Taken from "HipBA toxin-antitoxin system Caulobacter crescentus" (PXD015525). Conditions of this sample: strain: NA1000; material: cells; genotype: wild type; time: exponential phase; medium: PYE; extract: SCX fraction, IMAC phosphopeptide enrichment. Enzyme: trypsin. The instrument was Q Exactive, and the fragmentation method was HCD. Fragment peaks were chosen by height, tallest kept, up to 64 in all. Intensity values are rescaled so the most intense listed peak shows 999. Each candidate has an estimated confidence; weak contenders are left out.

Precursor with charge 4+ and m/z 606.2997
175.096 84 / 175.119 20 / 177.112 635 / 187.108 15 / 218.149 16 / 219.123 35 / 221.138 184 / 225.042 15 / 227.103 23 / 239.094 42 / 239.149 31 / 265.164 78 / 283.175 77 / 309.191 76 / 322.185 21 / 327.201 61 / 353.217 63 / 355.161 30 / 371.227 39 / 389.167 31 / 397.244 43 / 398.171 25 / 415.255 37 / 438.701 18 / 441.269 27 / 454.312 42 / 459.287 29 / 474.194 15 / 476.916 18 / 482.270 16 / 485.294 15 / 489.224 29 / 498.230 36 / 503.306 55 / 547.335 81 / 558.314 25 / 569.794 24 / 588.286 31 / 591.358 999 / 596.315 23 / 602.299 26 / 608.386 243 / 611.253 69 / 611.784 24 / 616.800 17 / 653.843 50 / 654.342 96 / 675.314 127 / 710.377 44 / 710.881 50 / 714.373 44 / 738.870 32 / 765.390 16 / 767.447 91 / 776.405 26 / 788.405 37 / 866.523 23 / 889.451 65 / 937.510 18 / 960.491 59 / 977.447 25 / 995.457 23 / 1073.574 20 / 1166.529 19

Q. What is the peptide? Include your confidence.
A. SDDRHPSVTPEQLATLSHEFR
P(correct): 0.99
Not ruled out: none found

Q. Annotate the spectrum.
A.
mz,ion
175.119,y1
322.185,y2
588.286,y4
675.314,y5
788.405,y6
889.451,y7
960.491,y8
1073.574,y9
714.373,y12++
474.194,b4
611.253,b5
398.171,b7++
995.457,b9
498.230,b9++
389.167,b7-H2O++
438.701,b8-H2O++
977.447,b9-H2O
489.224,b9-H2O++

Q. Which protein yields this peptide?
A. histidine kinase (shkA, A0A0H3C5A3), residues 6 to 26.